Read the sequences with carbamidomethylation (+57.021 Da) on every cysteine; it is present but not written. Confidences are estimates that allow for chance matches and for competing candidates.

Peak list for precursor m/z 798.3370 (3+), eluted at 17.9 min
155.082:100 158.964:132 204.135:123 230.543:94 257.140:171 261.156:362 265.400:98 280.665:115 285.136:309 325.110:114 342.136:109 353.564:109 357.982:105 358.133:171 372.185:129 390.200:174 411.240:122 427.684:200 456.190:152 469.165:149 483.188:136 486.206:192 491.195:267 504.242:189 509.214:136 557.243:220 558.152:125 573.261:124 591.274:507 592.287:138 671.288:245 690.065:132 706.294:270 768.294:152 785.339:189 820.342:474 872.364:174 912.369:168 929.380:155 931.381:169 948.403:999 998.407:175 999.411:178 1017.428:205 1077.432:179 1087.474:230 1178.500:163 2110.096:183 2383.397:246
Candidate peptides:
* HFSNANNSGSAGATEGANDSNEGGK (0.99)
Mods: none; Formula: C93H141N33O42; Mass error: -0.8 ppm; Backbone bonds with an ion: 18 of 24; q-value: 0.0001; Source protein: calcium/calmodulin-dependent protein kinase (MMYC01_200545, A0A175WH35); Taxon: Madurella mycetomatis; Measured neutral mass: 2391.989 Da; Order not shown by the fragments: H1-F2, S3-N4, S10-A11, G12-A13, G16-A17, G24-K25
What each peak is:
y_2	204.14
a_2	257.14
y_3	261.16
b_2	285.14
int GAND	358.13
y_4-H2O	372.19
y_4	390.20
b_8-H2O++	427.68
b_9-H2O++	456.19
b_4	486.21
y_5	504.24
b_5	557.24
y_6-H2O	573.26
y_6	591.27
b_6	671.29
y_7	706.29
b_7-NH3	768.29
b_7	785.34
y_8	820.34
b_8	872.36
b_9-NH3	912.37
b_9	929.38
y_10-NH3	931.38
y_10	948.40
b_10-H2O	998.41
b_10-NH3	999.41
y_11	1077.43
b_11	1087.47
y_12	1178.50

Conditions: Organism of origin: Madurella mycetomatis. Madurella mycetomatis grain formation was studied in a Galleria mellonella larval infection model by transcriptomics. Conditions of this sample: strain: MM55; material: mycelia; treatment: iron limitation; time: 7 days; medium: iron-deplete yeast nitrogen base with glucose and glutamine, pH 6.5; extract: SDS lysate, FASP tryptic digest. The sample was digested using trypsin. MS/MS on Q Exactive, fragmentation by HCD.